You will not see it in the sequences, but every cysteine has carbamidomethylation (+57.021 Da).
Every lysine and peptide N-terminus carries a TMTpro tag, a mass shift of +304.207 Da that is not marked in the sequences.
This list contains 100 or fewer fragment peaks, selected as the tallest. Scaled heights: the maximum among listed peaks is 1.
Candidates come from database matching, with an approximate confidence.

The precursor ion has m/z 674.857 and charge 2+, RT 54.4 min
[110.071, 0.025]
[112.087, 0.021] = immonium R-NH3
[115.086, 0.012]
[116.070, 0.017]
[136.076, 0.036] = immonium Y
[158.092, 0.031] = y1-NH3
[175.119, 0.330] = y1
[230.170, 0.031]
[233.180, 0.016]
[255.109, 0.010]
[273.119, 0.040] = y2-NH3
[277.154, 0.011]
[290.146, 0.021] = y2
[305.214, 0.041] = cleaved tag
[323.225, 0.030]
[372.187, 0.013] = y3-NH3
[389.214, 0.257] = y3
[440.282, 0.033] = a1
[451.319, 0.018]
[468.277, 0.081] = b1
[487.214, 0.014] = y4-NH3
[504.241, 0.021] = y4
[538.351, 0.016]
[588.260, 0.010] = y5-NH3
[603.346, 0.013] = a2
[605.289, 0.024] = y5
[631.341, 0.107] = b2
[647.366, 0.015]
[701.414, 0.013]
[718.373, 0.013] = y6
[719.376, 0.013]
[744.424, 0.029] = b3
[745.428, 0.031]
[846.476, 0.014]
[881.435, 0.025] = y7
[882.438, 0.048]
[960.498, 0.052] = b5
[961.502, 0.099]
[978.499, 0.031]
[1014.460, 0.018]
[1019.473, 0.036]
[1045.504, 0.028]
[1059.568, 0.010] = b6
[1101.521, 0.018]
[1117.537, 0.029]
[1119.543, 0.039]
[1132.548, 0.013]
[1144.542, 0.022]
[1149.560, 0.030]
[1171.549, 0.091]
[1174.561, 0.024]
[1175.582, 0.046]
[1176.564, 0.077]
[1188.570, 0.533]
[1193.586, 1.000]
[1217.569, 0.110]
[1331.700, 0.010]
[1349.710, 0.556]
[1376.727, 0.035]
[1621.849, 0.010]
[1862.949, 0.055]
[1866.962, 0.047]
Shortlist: {"YYLTDVDR": "high, 99%"}
Modified residues: only the fixed ones | Chemical formula: C55[13C]7H94N12[15N]2O19 | Matched intensity: 27% | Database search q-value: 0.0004

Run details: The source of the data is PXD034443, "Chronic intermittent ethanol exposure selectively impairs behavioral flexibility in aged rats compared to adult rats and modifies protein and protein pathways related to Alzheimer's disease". Source organism: Rattus norvegicus. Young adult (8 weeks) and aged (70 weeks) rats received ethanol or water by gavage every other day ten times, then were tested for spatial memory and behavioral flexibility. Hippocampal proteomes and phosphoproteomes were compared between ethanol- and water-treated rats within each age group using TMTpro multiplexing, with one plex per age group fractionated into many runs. Sample details: material: hippocampus; time: young adult (8 weeks old at start); tmt mix: ethanol gavage and water gavage rats; fraction: 22. The peptides come from proteins digested with trypsin. Measurements were performed with Q Exactive HF as the instrument.